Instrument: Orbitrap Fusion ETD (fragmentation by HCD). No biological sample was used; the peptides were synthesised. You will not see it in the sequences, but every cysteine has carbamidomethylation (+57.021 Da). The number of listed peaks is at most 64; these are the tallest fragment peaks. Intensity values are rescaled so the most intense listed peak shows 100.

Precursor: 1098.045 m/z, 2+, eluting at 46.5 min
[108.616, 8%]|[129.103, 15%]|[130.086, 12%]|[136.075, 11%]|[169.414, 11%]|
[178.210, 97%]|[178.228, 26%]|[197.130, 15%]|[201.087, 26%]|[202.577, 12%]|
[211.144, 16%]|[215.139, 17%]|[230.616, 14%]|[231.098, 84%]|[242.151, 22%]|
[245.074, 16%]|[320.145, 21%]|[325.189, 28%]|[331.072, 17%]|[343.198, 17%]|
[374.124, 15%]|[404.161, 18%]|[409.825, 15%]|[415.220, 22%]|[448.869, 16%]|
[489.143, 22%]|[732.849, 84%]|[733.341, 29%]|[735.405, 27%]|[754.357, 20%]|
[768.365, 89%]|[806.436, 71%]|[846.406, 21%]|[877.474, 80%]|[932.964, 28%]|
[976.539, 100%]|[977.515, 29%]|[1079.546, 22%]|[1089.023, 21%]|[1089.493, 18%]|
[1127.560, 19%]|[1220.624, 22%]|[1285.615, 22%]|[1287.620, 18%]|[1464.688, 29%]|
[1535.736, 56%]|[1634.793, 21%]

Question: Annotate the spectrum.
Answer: {"197.13": "internal-LT-18", "201.09": "y_2-18", "215.14": "internal-LT", "231.10": "internal-TE", "242.15": "internal-AAV", "245.07": "internal-DE", "320.15": "y_3", "343.20": "internal-GALT", "374.12": "internal-DEE", "415.22": "y_4-18", "489.14": "internal-DEED", "732.85": "b_13^2", "733.34": "b_13^2 isotope", "735.41": "b_6", "768.37": "b_14^2", "806.44": "b_7", "846.41": "y_9", "877.47": "b_8", "976.54": "b_9", "1089.02": "precursor-18^2", "1220.62": "b_11", "1464.69": "b_13", "1535.74": "b_14", "1634.79": "b_15"}

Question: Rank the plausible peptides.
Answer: LLLEHEAAVDEEDAVGALTEA
Match confidence: secure, 99%